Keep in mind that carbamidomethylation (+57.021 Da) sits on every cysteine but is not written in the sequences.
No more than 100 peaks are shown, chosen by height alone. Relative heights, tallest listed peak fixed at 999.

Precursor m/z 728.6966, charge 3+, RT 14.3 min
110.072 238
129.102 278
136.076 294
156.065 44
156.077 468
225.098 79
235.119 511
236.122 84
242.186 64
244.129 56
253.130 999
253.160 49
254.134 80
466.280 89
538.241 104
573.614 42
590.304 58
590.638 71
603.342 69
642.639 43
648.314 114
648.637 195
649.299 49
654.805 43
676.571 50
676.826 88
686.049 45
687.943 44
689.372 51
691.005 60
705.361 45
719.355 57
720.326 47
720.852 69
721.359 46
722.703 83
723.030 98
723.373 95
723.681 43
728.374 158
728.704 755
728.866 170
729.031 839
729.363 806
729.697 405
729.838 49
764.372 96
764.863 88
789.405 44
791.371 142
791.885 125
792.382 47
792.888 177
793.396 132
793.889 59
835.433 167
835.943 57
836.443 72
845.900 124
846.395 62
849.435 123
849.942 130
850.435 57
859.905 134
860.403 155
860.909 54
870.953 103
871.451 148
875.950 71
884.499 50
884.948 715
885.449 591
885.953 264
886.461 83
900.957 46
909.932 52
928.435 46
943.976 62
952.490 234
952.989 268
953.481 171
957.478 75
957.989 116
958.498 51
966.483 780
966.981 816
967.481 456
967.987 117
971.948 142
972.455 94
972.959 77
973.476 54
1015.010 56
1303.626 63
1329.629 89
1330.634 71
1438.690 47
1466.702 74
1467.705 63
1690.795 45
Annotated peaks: 156.077 [y1] | 253.130 [y2] | 973.476 [y8] | 791.371 [y13^2] | 859.905 [y14^2] | 928.435 [y15^2] | 971.948 [y16^2] | 691.005 [y17^3] | 242.186 [b2] | 466.280 [b4] | 603.342 [b5] | 789.405 [b7] | 719.355 [b12^2] | 792.888 [b13^2] | 849.435 [b14^2] | 884.948 [b15^2] | 966.483 [b16^2] | 1015.010 [b17^2] | 235.119 [y2-18] | 875.950 [b15-18^2] | 957.478 [b16-18^2] | 722.703 [precursor-18^3] | 225.098 [int(SH)] | 721.359 [int(PEFIAY)] | 110.072 [imm. H] | 136.076 [imm. Y] | 236.122 [y2-18+i] | 254.134 [y2+i] | 793.396 [b13^2+i] | 849.942 [b14^2+i] | 860.403 [y14^2+i] | 860.909 [y14^2+2i] | 885.449 [b15^2+i] | 885.953 [b15^2+2i] | 886.461 [b15^2+3i] | 957.989 [b16-18^2+i] | 958.498 [b16-18^2+2i] | 966.981 [b16^2+i] | 967.481 [b16^2+2i] | 967.987 [b16^2+3i] | 972.455 [y16^2+i] | 972.959 [y16^2+2i]
Suggested sequence: LKSHHGEHERPEFIAYPH 0.99
Mods: none; Error: +0.9 ppm; Protein: Cytochrome c oxidase subunit 6A1, mitochondrial (COX6A1, P12074); Location: 59-76; Organism: Homo sapiens

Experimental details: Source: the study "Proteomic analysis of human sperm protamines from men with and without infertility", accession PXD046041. organism=Homo sapiens. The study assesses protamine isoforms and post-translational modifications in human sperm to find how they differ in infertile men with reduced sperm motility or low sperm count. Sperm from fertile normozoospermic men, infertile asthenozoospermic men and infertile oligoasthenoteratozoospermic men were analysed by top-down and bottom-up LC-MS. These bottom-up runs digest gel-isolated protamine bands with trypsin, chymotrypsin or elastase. Conditions of this sample: material: sperm; extract: acid-extracted protamines, gel bands of protamine 1 and 2. The digesting enzyme was chymotrypsin. Run on Orbitrap Fusion Lumos.